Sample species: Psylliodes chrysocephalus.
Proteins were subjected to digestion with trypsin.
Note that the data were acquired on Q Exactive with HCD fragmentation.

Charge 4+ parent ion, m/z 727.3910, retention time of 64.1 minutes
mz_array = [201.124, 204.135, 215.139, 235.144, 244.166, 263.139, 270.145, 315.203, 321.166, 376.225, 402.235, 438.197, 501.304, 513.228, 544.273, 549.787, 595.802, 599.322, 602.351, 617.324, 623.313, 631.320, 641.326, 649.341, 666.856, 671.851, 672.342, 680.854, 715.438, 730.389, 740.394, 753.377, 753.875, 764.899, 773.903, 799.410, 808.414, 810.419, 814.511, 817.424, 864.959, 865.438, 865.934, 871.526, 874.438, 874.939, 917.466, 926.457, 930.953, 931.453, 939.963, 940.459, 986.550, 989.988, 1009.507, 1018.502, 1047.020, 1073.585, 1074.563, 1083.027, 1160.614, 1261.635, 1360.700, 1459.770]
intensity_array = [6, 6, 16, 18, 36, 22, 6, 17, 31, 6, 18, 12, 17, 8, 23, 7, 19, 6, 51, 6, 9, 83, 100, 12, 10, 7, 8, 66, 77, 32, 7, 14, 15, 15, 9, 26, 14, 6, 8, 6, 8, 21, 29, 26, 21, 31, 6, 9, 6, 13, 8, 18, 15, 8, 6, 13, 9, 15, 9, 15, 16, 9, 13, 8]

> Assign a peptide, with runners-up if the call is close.
YVLPHTHDLNAVVSSLSSDGVLTVSAPK
ID confidence: 90%
Other contenders: -

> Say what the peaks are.
244.166 = y2, 315.203 = y3, 402.235 = y4, 501.304 = y5, 602.351 = y6, 715.438 = y7, 814.511 = y8, 871.526 = y9, 986.550 = y10, 1073.585 = y11, 1160.614 = y12, 263.139 = b2, 376.225 = b3, 595.802 = b10++, 1261.635 = b11, 631.320 = b11++, 1360.700 = b12, 680.854 = b12++, 1459.770 = b13, 730.389 = b13++, 773.903 = b14++, 817.424 = b15++, 1018.502 = b19++, 1047.020 = b20++, 671.851 = b12-H2O++, 672.342 = b12-NH3++, 764.899 = b14-H2O++, 808.414 = b15-H2O++, 864.959 = b16-H2O++, 1009.507 = b19-H2O++, 235.144 = a2, 201.124 = int(SL), 215.139 = int(LT)
Likely interfering peptide: EIGLEQVLHGEHYIEMVGEVPPQDGK (4+), giving 204.135 = y2, 544.273 = y5, 641.326 = y6, 740.394 = y7, 926.457 = y9